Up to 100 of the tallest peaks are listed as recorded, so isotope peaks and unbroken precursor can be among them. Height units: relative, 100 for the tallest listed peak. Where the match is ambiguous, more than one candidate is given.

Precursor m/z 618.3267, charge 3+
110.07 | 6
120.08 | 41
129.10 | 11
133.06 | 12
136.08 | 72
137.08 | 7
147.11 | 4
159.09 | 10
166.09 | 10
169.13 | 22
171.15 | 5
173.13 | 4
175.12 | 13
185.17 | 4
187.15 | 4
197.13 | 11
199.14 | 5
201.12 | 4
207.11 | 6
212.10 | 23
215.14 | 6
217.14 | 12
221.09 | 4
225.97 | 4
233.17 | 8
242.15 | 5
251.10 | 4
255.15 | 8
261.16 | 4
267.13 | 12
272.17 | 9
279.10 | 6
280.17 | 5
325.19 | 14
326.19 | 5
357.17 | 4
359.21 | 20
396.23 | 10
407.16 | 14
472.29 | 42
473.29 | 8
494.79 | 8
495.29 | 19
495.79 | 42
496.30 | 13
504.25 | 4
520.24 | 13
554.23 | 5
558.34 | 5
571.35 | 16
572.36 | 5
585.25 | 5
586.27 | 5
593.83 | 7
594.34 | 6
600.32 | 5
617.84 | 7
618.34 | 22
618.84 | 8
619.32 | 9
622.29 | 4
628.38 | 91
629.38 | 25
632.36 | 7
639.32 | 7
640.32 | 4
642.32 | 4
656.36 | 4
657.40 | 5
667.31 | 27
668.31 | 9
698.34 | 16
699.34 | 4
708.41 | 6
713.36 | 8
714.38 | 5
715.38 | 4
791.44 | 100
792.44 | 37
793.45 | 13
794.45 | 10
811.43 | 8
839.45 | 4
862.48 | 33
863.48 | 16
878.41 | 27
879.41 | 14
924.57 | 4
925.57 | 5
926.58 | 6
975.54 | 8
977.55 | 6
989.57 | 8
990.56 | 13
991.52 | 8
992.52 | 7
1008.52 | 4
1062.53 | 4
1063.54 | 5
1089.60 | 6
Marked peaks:
175.12	y1
272.17	y2
472.29	y4
571.35	y5
628.38	y6
791.44	y7
396.23	y7(2+)
862.48	y8
1089.60	y10
593.83	y11(2+)
279.10	b2
407.16	b3
520.24	b4
667.31	b5
878.41	b7
1062.53	b9
255.15	y2-NH3
251.10	a2
639.32	a5
173.13	LS-CO internal
201.12	LS internal
212.10	PN internal
221.09	YG internal
233.17	LF-CO internal
242.15	QL internal
261.16	LF internal
325.19	PNL internal
120.08	immonium F
136.08	immonium Y
137.08	immonium Y isotope
473.29	y4 isotope
572.36	y5 isotope
594.34	y11(2+) isotope
629.38	y6 isotope
640.32	a5 isotope
668.31	b5 isotope
792.44	y7 isotope
793.45	y7 2nd isotope
794.45	y7 3rd isotope
863.48	y8 isotope
879.41	b7 isotope
1063.54	b9 isotope
Likeliest peptide: YDQLFPNLAYGVLSPR (99%)
Modified residues: none
Elemental formula: C87H129N21O24
Theoretical neutral mass: 1851.9519 Da
Intensity explained: 62%
Backbone bonds with an ion: 13 of 15
Order not shown by the fragments: Y1-D2, L13-S14

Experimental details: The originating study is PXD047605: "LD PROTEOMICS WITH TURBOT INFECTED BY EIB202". Sampled organism(s): Scophthalmus maximus. Liver homogenised in sucrose buffer, lipid droplets purified by ultracentrifugation and washing, proteins extracted; 4D label-free LC-MS/MS on Q Exactive HF. Sample details: material: liver lipid droplets; time: 48 hours post-injection; treatment: PBS injection (control). The proteins had been digested by trypsin. How were the spectra acquired? On Q Exactive HF, using HCD.